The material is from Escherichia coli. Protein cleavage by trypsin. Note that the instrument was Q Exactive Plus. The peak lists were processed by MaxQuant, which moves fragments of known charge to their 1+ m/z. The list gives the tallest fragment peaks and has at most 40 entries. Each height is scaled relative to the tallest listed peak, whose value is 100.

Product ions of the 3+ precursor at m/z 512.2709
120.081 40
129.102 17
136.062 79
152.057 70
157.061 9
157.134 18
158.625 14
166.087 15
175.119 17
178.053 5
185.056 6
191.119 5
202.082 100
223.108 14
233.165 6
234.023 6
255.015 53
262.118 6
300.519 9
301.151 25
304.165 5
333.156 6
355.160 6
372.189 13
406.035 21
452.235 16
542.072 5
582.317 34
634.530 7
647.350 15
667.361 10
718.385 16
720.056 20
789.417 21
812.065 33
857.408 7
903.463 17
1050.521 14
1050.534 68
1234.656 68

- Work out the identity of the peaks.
  175.119 [y1], 647.350 [y6], 718.385 [y7], 789.417 [y8], 903.463 [y9], 452.235 [y9(2+)], 1050.534 [y10], 582.317 [y11(2+)], 1234.656 [y12], 667.361 [y13(2+)], 202.082 [b2], 301.151 [b3], 372.189 [b4], 185.056 [b2-NH3], 355.160 [b4-NH3], 262.118 [internal FN], 333.156 [internal FNA], 120.081 [Imm-F]

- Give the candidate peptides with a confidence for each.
  * SNVAIFNAATGKADR - very strong